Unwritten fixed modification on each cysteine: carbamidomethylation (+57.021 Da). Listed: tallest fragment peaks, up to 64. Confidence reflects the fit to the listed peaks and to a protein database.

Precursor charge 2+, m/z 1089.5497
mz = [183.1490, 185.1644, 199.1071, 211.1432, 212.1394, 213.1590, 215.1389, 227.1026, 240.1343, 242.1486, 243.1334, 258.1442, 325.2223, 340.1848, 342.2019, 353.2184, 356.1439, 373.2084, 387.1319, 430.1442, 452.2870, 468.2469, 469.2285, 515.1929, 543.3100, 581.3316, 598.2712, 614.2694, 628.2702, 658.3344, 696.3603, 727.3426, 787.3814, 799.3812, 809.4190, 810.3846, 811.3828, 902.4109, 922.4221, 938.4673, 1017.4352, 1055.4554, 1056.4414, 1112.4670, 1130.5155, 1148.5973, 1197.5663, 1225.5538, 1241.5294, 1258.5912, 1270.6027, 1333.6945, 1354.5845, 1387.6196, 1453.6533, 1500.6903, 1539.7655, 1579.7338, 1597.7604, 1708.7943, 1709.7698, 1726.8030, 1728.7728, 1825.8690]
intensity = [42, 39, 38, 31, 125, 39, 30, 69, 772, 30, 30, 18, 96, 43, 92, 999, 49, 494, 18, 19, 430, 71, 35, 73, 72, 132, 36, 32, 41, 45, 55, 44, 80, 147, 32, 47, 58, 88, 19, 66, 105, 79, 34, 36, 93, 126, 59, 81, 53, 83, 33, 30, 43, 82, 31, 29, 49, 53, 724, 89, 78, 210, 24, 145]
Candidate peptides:
  [Carbamyl]-PVIVEPLEQLDDEDGLPEK (confident)
Modifications: carbamylation on the N-terminus | Chemical formula: C95H152N22O36 | Monoisotopic mass: 2177.0740 Da | Protein: Splicing factor, proline- and glutamine-rich (SFPQ, P23246) | Position in protein: 444-462 | Species: Homo sapiens | Stretches of unproven order: P1-V2, G15-L16, P17-K19
Fragment matches:
m/z 353.2184: b3
m/z 240.1343: b2
m/z 1597.7604: y14
m/z 373.2084: y3
m/z 452.2870: b4
m/z 1726.8030: y15
m/z 799.3812: y14^2
m/z 1825.8690: y16
m/z 581.3316: b5
m/z 212.1394: a2
m/z 1017.4352: y9
m/z 325.2223: a3
m/z 1130.5155: y10
m/z 342.2019: IVE internal
m/z 1708.7943: y15-H2O
m/z 902.4109: y8
m/z 1258.5912: y11
m/z 1387.6196: y12
m/z 787.3814: y7
m/z 1709.7698: y15-NH3
m/z 543.3100: y5
m/z 468.2469: PLEQ internal
m/z 227.1026: EP internal
m/z 696.3603: PLEQLD internal
m/z 1579.7338: y14-H2O
m/z 658.3344: y6
m/z 340.1848: EPL internal
m/z 183.1490: PL-CO internal
m/z 213.1590: VI internal
m/z 185.1644: VI-CO internal
m/z 199.1071: EP-CO internal
m/z 469.2285: EPLE internal
m/z 211.1432: PL internal
m/z 243.1334: LE internal
m/z 215.1389: LE-CO internal
m/z 242.1486: QL internal
m/z 1500.6903: y13
m/z 258.1442: y2-H2O

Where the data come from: The biological material was derived from Homo sapiens. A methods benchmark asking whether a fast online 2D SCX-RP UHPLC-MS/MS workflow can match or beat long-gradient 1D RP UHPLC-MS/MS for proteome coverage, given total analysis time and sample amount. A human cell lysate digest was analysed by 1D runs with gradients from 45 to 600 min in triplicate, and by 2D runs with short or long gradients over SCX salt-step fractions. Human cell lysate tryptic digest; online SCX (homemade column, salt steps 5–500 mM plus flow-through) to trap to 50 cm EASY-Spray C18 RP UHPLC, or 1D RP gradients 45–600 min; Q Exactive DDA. The digestion used trypsin. Peptide fragmentation: HCD.